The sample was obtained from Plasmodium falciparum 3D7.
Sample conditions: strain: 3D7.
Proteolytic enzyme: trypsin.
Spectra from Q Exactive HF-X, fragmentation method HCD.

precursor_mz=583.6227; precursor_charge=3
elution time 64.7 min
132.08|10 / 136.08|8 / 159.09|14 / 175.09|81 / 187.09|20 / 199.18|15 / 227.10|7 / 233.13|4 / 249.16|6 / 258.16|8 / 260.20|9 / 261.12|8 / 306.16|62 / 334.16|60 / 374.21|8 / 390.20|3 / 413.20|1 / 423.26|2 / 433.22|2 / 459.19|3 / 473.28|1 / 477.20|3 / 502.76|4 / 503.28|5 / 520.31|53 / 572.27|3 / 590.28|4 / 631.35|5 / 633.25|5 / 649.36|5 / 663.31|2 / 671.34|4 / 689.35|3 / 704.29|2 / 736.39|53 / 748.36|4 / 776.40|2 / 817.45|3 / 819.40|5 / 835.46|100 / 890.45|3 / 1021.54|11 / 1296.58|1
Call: LIPEYNEAANMLNEK (high, 90%)
Modified residues: none
Formula: C76H121N19O26S
Precursor mass error: +0.7 ppm
Share of listed intensity explained: 10%
Backbone bonds with an ion: 6 of 14
Taxon: Plasmodium falciparum
Precursor neutral mass: 1747.846 Da
Fragment matches: y3-NH3++ = 187.09 | a2 = 199.18 | Y immonium = 136.08 | y7 = 819.40 | y4 = 503.28 | y6 = 748.36 | y8 = 890.45 | y3 = 390.20 | y11 = 1296.58